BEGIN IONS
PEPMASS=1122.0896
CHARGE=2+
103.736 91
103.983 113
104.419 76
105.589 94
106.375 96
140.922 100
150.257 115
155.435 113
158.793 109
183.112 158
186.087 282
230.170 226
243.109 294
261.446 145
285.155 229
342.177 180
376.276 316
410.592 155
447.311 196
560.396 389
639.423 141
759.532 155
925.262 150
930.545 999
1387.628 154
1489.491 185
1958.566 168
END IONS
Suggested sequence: GQVGGQVSVEVDSAPGTDLAK[TMT6plex]
Assignment confidence: strong, 90%
Modifications: a TMT 6/10/11-plex tag on K21 | Calculated monoisotopic mass: 2242.1644 Da | Precursor error: +0.1 ppm | Backbone bonds with an ion: 7 of 20 | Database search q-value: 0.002 | Protein match: Keratin, type I cytoskeletal 19 (KRT19, P08727) | Location: 227-247 | Protein's organism: Homo sapiens | Neutral mass: 2242.165 Da | Stretches of unproven order: G1-Q2, G5-A14, P15-D18
Labelled peaks:
  930.545 y7
  560.396 y3
  376.276 y1
  243.109 GGQ internal
  186.087 b2
  285.155 b3
  230.170 intact tag
  447.311 y2
  342.177 b4

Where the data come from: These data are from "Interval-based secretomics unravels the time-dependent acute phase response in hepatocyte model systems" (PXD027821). The sample material stems from Homo sapiens. Conditions of this sample: material: secretome (cell culture supernatant). Digestion of the proteins employed trypsin. Mass spectrometer used: Q Exactive.